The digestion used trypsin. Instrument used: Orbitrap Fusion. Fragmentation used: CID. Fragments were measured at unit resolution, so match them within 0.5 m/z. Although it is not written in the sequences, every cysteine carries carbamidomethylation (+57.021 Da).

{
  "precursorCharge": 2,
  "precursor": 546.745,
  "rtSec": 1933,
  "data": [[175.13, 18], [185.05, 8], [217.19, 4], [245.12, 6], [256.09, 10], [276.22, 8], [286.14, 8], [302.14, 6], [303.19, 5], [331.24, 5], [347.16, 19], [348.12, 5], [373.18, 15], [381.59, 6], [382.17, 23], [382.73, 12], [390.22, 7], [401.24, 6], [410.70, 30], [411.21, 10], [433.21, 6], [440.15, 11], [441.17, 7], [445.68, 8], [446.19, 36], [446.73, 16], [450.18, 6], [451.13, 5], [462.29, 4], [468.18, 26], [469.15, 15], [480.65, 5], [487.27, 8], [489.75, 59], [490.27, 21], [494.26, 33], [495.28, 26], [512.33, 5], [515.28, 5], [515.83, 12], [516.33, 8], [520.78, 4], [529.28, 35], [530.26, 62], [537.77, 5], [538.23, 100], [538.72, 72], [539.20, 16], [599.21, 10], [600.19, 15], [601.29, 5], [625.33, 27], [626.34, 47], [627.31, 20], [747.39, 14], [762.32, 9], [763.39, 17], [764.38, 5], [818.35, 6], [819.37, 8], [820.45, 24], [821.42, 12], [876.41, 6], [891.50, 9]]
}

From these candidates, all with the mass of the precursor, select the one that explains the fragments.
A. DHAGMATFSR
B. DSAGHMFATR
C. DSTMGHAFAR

Answer: B
Number of matched b and y ions: 3 for A, 14 for B and 3 for C.

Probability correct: 99%
Peak identities:
m/z 175.13: y1
m/z 185.05: b2-H2O
m/z 256.09: b3-H2O
m/z 276.22: y2
m/z 331.24: b4
m/z 347.16: y3
m/z 381.59: y6++
m/z 440.15: a5
m/z 446.19: y8++
m/z 450.18: b5-H2O
m/z 468.18: b5
m/z 494.26: y4
m/z 538.23: p-H2O++
m/z 538.72: p-NH3++
m/z 599.21: b6
m/z 625.33: y5
m/z 762.32: y6
m/z 819.37: y7